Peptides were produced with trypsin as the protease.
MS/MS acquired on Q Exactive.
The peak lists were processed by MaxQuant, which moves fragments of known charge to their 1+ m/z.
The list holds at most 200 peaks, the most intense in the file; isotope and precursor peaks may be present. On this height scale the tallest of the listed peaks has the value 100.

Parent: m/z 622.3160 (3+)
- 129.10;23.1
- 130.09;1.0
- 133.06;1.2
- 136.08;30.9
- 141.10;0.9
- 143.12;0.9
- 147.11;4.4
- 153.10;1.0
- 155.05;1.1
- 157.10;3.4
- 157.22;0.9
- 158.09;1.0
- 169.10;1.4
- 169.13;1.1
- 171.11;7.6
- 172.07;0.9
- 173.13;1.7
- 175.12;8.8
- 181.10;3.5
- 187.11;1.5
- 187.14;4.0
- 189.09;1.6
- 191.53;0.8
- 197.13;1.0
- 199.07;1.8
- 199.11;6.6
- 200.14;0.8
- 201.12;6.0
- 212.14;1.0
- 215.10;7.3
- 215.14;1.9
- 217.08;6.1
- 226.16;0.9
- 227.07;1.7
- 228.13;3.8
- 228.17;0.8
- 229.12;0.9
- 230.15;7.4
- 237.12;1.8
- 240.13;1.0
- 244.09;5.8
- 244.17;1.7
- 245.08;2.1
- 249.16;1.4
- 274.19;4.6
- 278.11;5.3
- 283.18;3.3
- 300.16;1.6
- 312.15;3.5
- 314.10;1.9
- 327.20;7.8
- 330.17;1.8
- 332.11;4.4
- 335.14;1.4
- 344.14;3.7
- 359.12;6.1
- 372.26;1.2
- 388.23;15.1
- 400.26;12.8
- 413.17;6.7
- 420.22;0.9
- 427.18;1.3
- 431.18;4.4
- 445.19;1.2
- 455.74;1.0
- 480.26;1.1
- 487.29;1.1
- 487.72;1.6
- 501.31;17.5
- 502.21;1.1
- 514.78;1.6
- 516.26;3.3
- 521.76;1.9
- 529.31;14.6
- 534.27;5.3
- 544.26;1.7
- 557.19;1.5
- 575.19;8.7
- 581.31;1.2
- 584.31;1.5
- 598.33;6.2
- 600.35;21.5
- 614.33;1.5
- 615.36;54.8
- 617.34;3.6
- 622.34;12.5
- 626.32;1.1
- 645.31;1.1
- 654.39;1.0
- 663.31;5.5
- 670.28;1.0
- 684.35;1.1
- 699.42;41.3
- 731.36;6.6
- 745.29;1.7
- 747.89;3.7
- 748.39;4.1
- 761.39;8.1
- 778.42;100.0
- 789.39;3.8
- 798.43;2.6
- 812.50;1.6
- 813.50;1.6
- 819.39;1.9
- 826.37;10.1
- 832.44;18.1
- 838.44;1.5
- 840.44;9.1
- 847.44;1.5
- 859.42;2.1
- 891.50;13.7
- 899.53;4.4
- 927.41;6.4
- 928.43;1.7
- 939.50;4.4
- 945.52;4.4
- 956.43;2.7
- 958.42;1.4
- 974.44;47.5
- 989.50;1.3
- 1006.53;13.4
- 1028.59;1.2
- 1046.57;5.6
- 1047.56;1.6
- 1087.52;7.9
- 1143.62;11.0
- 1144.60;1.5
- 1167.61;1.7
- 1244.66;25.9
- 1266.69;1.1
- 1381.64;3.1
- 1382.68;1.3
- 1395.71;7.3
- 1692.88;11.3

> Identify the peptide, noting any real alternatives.
- TKAVSEDQDIYNLNVR [0.98]

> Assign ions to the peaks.
136.08,Y immonium
143.12,int. AV-CO
158.09,y1-NH3
169.10,int. VS-H2O
171.11,int. AV
175.12,y1
187.11,int. VS
189.09,int. SE-CO
199.07,int. SE-H2O
200.14,int. KA
201.12,int. DI-CO
212.14,b2-H2O
217.08,int. SE
227.07,int. ED-H2O
228.13,int. NL
229.12,int. DI
230.15,b2
244.09,int. DQ
245.08,int. ED
274.19,y2
278.11,int. YN
283.18,b3-H2O
300.16,b6-NH3++
314.10,int. SED-H2O
327.20,int. LNV
332.11,int. SED
359.12,int. DQD
372.26,a4
388.23,y3
400.26,b4
431.18,int. VSED
487.29,b5
487.72,b9++
501.31,y4
544.26,b10++
598.33,y5-NH3
615.36,y5
731.36,b7
761.39,y6-NH3
778.42,y6
859.42,b8
891.50,y7
956.43,b9-H2O
974.44,b9
989.50,y8-NH3
1006.53,y8
1087.52,b10

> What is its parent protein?
Protein DD3-3 (NEMVEDRAFT_v1g237252, A7SGR6), residues 448 to 463.

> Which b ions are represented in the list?
b2, b4, b5, b7, b8, b9 and b10.

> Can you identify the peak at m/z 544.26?
The signal at m/z 544.26 corresponds to b10++, namely the first 10 residues (TKAVSEDQDI), charge 2+.

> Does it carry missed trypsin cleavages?
Cleavage was missed after K2, for a total of 1.